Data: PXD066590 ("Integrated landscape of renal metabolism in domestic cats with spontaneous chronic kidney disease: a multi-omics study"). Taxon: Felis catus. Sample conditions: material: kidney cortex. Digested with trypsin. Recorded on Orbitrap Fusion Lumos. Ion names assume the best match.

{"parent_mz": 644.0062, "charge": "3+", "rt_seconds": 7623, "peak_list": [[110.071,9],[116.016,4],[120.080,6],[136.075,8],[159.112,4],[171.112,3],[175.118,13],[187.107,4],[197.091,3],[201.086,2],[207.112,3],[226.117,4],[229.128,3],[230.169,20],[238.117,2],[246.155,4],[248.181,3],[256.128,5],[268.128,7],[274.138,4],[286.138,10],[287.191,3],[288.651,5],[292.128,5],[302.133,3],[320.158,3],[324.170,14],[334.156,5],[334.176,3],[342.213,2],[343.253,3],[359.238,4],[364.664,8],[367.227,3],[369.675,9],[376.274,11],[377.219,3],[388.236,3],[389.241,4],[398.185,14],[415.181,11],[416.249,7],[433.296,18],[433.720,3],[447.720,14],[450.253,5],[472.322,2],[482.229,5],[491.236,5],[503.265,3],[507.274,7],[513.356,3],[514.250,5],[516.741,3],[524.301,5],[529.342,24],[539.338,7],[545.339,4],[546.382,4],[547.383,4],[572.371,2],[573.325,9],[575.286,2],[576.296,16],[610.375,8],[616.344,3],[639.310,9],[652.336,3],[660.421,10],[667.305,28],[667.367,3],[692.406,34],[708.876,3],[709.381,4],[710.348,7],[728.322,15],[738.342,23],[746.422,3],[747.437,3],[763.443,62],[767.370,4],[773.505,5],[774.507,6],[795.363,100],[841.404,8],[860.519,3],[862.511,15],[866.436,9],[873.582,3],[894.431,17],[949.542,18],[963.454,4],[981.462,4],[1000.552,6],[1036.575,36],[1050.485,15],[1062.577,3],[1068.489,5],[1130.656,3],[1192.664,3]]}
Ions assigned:
  136.075 imm(Y)
  159.112 VS-CO internal
  171.112 VA internal
  175.118 y1
  187.107 VS internal
  229.128 y2-NH3
  230.169 intact tag
  246.155 y2
  256.128 VSS-H2O internal
  274.138 VSS internal
  287.191 b1
  292.128 AYG internal
  334.176 VAY internal
  342.213 y3-NH3
  359.238 y3
  450.253 b2
  472.322 y4
  507.274 b3
  529.342 y5
  639.310 a4
  667.305 b4
  692.406 y6
  710.348 a5
  738.342 b5
  746.422 y7-NH3
  763.443 y7
  767.370 a6
  795.363 b6
  862.511 y8
  866.436 a7
  894.431 b7
  949.542 y9
  963.454 b8-H2O
  981.462 b8
  1036.575 y10
  1050.485 b9-H2O
  1068.489 b9
  1192.664 y12
Peptide call: [TMT6plex]-GYGC[Carbamidomethyl]AGVSSVAYGLLAR - very high
Modifications: a TMT 6/10/11-plex tag on the N-terminus and carbamidomethylation on C4; Intensity explained: 59%; Cleavages seen: 16 of 16; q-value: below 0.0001; Protein: Glutaryl-CoA dehydrogenase, mitochondrial (GCDH, A0ABI8ARR6); Species: Felis catus; Residues whose order the peaks leave open: none